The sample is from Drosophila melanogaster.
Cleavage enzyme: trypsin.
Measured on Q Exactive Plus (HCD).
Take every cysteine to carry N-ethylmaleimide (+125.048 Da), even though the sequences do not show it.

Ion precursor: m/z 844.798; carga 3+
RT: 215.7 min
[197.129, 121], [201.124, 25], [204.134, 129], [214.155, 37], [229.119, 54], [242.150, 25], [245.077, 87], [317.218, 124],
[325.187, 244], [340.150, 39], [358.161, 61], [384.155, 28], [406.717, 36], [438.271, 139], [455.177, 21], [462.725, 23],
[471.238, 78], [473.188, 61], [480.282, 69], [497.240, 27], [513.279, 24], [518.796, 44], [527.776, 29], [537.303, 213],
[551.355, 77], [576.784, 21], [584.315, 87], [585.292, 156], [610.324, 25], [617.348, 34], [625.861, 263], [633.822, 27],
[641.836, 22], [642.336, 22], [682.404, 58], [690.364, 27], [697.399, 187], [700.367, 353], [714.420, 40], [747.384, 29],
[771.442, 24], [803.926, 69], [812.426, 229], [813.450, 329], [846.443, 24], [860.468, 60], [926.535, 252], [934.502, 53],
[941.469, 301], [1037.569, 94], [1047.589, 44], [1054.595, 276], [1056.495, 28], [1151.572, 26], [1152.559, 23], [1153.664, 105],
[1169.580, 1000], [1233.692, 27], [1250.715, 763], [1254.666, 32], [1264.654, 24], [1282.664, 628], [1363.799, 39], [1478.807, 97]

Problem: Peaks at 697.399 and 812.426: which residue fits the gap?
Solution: Between the peaks lies a gap of 115.027, matching aspartate (D), for which the residue mass is 115.027.

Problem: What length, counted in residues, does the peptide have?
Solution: The peptide has 22 residues.

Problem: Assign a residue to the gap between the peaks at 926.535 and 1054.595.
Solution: A difference of 128.060 is observed; it matches glutamine (Q), residue mass 128.059.

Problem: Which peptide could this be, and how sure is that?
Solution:
- IRENALDELDLPVQLIYGYLGK - 0.99

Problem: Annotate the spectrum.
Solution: [(197.129, "internal PV"), (201.124, "internal LD-CO"), (204.134, "y2"), (214.155, "internal QL-CO"), (229.119, "internal LD"), (242.150, "internal QL"), (245.077, "internal DE"), (317.218, "y3"), (325.187, "internal PVQ"), (340.150, "internal LDE-H2O"), (358.161, "internal LDE"), (384.155, "internal YGY"), (406.717, "b7++"), (438.271, "internal LPVQ"), (462.725, "b8-NH3++"), (471.238, "b8++"), (473.188, "internal DELD"), (480.282, "y4"), (497.240, "internal IYGY"), (513.279, "b4"), (527.776, "b9++"), (537.303, "y5"), (551.355, "internal PVQLI"), (576.784, "b10-NH3++"), (584.315, "b5"), (585.292, "b10++"), (617.348, "y11-NH3++"), (625.861, "y11++"), (641.836, "b11++"), (642.336, "b11++ isotope"), (682.404, "y12++"), (690.364, "b12++"), (697.399, "b6"), (700.367, "y6"), (714.420, "internal PVQLIY"), (803.926, "b14++"), (812.426, "b7"), (813.450, "y7"), (860.468, "b15++"), (926.535, "y8"), (941.469, "b8"), (1037.569, "y9-NH3"), (1054.595, "y9"), (1151.572, "b10-H2O"), (1152.559, "b10-NH3"), (1153.664, "y10"), (1169.580, "b10"), (1233.692, "y11-NH3"), (1250.715, "y11"), (1254.666, "a11"), (1264.654, "b11-H2O"), (1282.664, "b11"), (1363.799, "y12")]

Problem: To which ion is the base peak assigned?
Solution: The identity of the m/z 1169.580 peak is b10: the first 10 residues (IRENALDELD), charge 1+.